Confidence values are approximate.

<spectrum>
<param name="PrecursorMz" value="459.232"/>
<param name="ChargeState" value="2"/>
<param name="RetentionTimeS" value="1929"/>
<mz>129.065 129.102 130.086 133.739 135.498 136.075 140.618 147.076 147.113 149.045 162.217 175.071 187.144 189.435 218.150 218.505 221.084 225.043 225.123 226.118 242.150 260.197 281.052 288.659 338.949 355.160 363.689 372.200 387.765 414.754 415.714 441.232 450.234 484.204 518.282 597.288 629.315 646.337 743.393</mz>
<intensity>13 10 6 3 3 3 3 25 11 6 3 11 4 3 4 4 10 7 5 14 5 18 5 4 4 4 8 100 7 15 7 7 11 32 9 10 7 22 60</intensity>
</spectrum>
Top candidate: SSPQEEIK
Confidence: high, 99%
Modified residues: none
Theoretical neutral mass: 916.4502 Da
Intensity explained: 73%
Cleavages seen: 6 of 7
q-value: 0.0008
Order not shown by the fragments: none
Assigned peaks: {"147.113": "y1", "260.197": "y2", "518.282": "y4", "646.337": "y5", "743.393": "y6", "372.200": "y6^2", "415.714": "y7^2", "175.071": "b2", "129.102": "y1-H2O", "130.086": "y1-NH3", "629.315": "y5-NH3", "363.689": "y6-NH3^2", "147.076": "a2", "226.118": "internal-PQ", "355.160": "internal-PQE", "484.204": "internal-PQEE", "597.288": "internal-PQEEI"}

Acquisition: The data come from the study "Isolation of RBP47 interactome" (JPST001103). The biological material was derived from Arabidopsis thaliana. The study asks whether the stress granule protein TSN acts as a scaffold for stress granule composition in Arabidopsis. GFP-RBP47 protein complexes were immunoprecipitated from leaves of wild-type and tsn1 tsn2 double knockout plants under normal (23°C) or heat stress (39°C, 60 min) conditions. Free-GFP plants were the control, with two biological replicates. Recorded for this sample: material: leaf; extract: anti-GFP immunoprecipitate, on-bead tryptic digest. Digested with trypsin. Source instrument: LTQ Orbitrap.